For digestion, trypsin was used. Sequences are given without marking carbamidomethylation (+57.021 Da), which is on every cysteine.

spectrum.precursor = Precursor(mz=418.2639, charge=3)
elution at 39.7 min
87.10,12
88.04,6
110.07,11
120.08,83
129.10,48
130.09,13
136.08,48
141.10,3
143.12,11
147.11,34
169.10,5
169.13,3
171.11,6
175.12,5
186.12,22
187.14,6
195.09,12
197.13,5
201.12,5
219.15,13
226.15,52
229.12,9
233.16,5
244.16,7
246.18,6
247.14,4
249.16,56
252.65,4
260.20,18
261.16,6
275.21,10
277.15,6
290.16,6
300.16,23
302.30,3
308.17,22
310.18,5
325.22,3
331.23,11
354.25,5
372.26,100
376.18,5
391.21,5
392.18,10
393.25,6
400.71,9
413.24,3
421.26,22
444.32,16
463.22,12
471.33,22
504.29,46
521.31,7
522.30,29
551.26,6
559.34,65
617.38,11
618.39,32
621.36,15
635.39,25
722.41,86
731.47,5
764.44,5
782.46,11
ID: HGILTLFVPKK (0.99)
PTMs: none
Theoretical neutral mass: 1251.7703 Da
Peak identities: Imm-H 110.07; Imm-F 120.08; y(1)-H2O 129.10; y(1)-NH3 130.09; internal GI-CO 143.12; y(1) 147.11; internal VP-CO 169.13; internal GI 171.11; b(2) 195.09; internal VP 197.13; internal FV-CO 219.15; internal PK 226.15; internal LF-CO 233.16; internal FV 247.14; b(5)-H2O^2 252.65; internal LF 261.16; y(2) 275.21; b(3)-H2O 290.16; b(3) 308.17; internal VPK 325.22; y(3)-H2O 354.25; y(3) 372.26; b(4) 421.26; y(4) 471.33; b(5)-H2O 504.29; b(5) 522.30; b(6)-H2O 617.38; y(5) 618.39; b(6) 635.39; y(6) 731.47; b(7)-H2O 764.44; b(7) 782.46